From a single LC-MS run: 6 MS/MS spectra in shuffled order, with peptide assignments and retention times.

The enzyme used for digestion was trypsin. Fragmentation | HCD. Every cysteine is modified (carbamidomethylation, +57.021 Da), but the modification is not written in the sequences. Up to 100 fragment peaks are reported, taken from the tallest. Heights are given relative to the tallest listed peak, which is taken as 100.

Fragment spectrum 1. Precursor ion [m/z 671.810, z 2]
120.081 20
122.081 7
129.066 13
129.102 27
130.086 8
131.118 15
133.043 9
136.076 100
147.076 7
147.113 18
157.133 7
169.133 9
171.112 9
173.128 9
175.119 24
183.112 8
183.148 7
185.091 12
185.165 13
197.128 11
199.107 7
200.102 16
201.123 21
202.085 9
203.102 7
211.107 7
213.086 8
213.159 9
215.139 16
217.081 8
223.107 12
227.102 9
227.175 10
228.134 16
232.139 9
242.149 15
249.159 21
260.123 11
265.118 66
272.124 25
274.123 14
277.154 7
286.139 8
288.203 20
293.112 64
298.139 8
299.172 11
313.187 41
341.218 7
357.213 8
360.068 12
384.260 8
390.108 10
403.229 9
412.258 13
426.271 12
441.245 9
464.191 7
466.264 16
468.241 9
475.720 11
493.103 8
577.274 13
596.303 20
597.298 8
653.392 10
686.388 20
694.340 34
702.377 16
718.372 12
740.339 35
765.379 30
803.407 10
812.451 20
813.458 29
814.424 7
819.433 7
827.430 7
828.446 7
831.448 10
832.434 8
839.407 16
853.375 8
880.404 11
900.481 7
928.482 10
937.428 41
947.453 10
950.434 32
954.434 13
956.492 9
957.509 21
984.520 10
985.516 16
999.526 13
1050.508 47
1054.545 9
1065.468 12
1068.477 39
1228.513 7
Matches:
  YELGDAPEYSAK - firm, 99%
What each peak is: y1-H2O = 129.102 | y1-NH3 = 130.086 | immonium Y = 136.076 | y1 = 147.113 | y2-NH3 = 201.123 | a2 = 265.118 | internal-LGD = 286.139 | b2 = 293.112 | internal-APE = 298.139 | y4 = 468.241 | y6 = 694.340 | y7 = 765.379 | y8 = 880.404 | y9 = 937.428 | y10 = 1050.508
RT: 40.1 min

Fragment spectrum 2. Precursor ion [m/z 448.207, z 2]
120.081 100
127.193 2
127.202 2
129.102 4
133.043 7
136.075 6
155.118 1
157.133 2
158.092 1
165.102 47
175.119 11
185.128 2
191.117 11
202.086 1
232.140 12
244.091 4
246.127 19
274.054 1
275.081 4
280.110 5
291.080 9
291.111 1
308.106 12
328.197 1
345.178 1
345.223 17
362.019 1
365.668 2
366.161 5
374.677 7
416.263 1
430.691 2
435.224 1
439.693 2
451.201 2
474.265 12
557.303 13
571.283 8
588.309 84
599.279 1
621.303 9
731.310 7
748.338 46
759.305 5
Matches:
  FCNELGR - firm, 99%
What each peak is: immonium F = 120.081 | immonium C(cam) = 133.043 | y1-NH3 = 158.092 | y1 = 175.119 | y2 = 232.140 | internal-NE = 244.091 | internal-CN = 275.081 | a2 = 280.110 | b2 = 308.106 | y3-NH3 = 328.197 | y3 = 345.223 | y6-H2O 2+ = 365.668 | y6-NH3 2+ = 366.161 | y6 2+ = 374.677 | parent-NH3 2+ = 439.693 | y4 = 474.265 | y5-NH3 = 571.283 | y5 = 588.309 | y6-NH3 = 731.310 | y6 = 748.338
RT: 12.3 min

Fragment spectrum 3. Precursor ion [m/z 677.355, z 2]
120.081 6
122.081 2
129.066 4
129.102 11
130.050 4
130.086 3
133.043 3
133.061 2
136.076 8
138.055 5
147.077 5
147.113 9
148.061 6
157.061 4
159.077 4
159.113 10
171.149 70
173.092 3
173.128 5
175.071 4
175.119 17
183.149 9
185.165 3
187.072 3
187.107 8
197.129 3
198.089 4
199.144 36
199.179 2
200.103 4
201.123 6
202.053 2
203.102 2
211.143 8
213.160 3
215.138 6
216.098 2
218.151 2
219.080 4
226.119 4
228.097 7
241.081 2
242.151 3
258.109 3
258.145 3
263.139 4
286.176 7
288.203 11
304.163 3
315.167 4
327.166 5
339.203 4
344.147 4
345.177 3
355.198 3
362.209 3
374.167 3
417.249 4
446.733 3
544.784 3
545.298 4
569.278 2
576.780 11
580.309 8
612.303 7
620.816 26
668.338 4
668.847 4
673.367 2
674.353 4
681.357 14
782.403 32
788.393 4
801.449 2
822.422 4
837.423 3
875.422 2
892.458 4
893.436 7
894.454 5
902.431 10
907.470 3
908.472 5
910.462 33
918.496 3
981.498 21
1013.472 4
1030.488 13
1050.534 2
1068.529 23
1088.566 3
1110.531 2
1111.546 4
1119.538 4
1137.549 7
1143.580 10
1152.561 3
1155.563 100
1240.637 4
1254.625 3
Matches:
  VVSSAQTTYELR - firm, 99%
What each peak is: immonium Y = 136.076 | internal-SS-CO = 147.077 | internal-SS-H2O = 157.061 | internal-SA = 159.077 | internal-VS-CO = 159.113 | a2 = 171.149 | internal-SS = 175.071 | y1 = 175.119 | internal-VS = 187.107 | b2 = 199.144 | internal-AQ = 200.103 | internal-TT = 203.102 | b3 = 286.176 | y2 = 288.203 | internal-VSSA = 345.177 | b4-H2O = 355.198 | internal-SSAQ = 374.167 | y3 = 417.249 | y7-H2O 2+ = 446.733 | y10-H2O 2+ = 569.278 | y4 = 580.309 | parent-NH3 2+ = 668.847 | y5 = 681.357 | y6 = 782.403 | y7-H2O = 892.458 | y7-NH3 = 893.436 | y7 = 910.462 | y8 = 981.498 | y9 = 1068.529 | y10-H2O = 1137.549 | y10 = 1155.563 | y11 = 1254.625
RT: 38.2 min

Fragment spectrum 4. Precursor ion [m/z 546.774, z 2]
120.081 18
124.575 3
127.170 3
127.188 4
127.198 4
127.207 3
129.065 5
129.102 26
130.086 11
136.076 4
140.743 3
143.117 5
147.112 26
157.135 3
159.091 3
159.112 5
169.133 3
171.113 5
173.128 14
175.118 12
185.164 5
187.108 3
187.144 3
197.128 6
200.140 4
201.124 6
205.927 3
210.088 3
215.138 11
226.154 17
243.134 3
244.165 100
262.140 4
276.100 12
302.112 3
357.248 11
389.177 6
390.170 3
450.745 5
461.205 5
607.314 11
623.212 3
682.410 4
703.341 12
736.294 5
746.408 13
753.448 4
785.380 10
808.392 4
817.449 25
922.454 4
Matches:
  GAM(ox)AM(ox)EIIPK - firm, 99%
What each peak is: b2 = 129.065 | y1-H2O = 129.102 | y1-NH3 = 130.086 | y1 = 147.112 | internal-EI-CO = 215.138 | y2-H2O = 226.154 | internal-EI = 243.134 | y2 = 244.165 | b3 = 276.100 | y3 = 357.248 | internal-M(ox)EI = 390.170 | internal-AM(ox)EI = 461.205 | b6 = 623.212 | y6-CH4SO = 682.410 | b7 = 736.294 | y6 = 746.408 | y7-CH4SO = 753.448 | b8-CH4SO = 785.380 | y7 = 817.449
RT: 40.0 min

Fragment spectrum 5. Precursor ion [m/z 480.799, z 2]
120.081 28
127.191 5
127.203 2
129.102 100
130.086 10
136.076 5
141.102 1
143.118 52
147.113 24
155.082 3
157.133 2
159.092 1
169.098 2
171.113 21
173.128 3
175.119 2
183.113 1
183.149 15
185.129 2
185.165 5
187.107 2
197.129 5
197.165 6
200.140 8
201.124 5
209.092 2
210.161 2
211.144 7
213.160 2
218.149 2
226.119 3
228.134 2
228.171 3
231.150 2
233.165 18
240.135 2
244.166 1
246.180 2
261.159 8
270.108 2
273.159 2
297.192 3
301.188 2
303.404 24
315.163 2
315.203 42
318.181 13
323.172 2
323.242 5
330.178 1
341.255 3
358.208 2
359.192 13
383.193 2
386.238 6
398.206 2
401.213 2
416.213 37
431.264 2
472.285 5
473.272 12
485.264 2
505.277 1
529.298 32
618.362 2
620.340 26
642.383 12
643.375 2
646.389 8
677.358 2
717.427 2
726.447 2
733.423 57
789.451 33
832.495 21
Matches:
  KVIFSAPAK - firm, 99%
What each peak is: immonium F = 120.081 | y1-H2O = 129.102 | y1-NH3 = 130.086 | y1 = 147.113 | y2-H2O = 200.140 | y2-NH3 = 201.124 | b2-H2O = 210.161 | b2-NH3 = 211.144 | y2 = 218.149 | y5-H2O 2+ = 228.134 | b2 = 228.171 | internal-APA = 240.135 | y3-H2O = 297.192 | y3 = 315.203 | b3-H2O = 323.242 | b3 = 341.255 | y7-H2O 2+ = 358.208 | y4 = 386.238 | parent-NH3 2+ = 472.285 | y5 = 473.272 | y6 = 620.340 | b6 = 646.389 | y7 = 733.423 | y8 = 832.495
RT: 62.5 min

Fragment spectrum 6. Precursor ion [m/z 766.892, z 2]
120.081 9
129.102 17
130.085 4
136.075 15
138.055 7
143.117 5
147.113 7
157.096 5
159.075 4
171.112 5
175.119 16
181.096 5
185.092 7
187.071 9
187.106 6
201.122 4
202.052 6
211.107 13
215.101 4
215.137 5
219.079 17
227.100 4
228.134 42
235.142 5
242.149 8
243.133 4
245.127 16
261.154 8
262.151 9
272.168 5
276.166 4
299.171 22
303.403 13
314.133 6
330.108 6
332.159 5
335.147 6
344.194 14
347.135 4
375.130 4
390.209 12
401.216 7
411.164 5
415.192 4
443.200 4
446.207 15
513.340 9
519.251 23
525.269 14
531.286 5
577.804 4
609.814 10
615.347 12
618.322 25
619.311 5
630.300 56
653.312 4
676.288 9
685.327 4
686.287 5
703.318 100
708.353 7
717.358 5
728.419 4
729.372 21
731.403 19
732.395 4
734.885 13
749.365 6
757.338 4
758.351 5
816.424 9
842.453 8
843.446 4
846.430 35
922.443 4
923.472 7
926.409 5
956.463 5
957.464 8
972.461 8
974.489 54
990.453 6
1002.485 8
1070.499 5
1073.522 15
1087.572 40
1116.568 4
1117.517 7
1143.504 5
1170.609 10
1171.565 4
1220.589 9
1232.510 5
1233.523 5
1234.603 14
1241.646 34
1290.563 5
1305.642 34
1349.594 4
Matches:
  VQAM(ox)IQDIVEQSR - firm, 99%
What each peak is: y1 = 175.119 | b2-NH3 = 211.107 | b2 = 228.134 | y2-NH3 = 245.127 | y2 = 262.151 | b3 = 299.171 | internal-QAM(ox) = 347.135 | y3 = 390.209 | b4 = 446.207 | y4 = 519.251 | y5 = 618.322 | y12-H2O 2+ = 708.353 | y12 2+ = 717.358 | y6 = 731.403 | parent-CH4SO 2+ = 734.885 | y7 = 846.430 | y8-NH3 = 957.464 | y8 = 974.489 | y9 = 1087.572 | y10-CH4SO = 1170.609 | y10 = 1234.603 | y11-CH4SO = 1241.646 | y11 = 1305.642
RT: 50.2 min